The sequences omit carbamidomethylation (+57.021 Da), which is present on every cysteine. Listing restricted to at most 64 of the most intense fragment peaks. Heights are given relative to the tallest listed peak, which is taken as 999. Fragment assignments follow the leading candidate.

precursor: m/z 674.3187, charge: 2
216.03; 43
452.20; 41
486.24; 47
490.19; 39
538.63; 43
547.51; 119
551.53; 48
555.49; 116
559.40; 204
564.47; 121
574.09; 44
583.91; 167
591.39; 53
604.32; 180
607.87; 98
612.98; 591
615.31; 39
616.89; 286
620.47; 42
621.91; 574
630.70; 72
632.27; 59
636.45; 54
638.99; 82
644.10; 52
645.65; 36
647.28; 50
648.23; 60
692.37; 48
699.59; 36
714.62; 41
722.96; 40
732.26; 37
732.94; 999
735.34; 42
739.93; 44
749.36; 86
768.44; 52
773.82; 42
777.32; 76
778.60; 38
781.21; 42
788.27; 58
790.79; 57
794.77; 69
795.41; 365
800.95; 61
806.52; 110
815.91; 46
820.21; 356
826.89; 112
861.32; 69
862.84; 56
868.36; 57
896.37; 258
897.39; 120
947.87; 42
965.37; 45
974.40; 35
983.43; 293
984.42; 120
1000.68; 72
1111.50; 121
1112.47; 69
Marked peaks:
  452.20 y4
  616.89 y11^2
  490.19 b4
  591.39 b5
  692.37 b6
  749.36 b7
  896.37 b8
  983.43 b9
  1111.50 b10
  621.91 b11^2
  607.87 y11-18^2
  574.09 b5-17
  732.26 b7-17
  965.37 b9-18
  612.98 b11-18^2
  868.36 a8
  897.39 b8 13C
  984.42 b9 13C
  1112.47 b10 13C
Proposed peptide: DRFATTGFSKMS
Est. probability: 0.99
Close rivals: none
Modified residues: none; Intensity explained: 39%; Taxon: Schizosaccharomyces pombe; Stretches of unproven order: R2-A4

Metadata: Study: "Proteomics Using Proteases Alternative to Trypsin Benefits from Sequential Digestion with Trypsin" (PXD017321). The sample comes from Schizosaccharomyces pombe OY26. The sample: strain: oy26; material: whole cell lysate; extract: in-gel digest with AspN. The sample was digested using Asp-N. The mass spectrometer used was LTQ Orbitrap Elite, with CID as the fragmentation method. Fragments were measured at unit resolution, so match them within 0.5 m/z.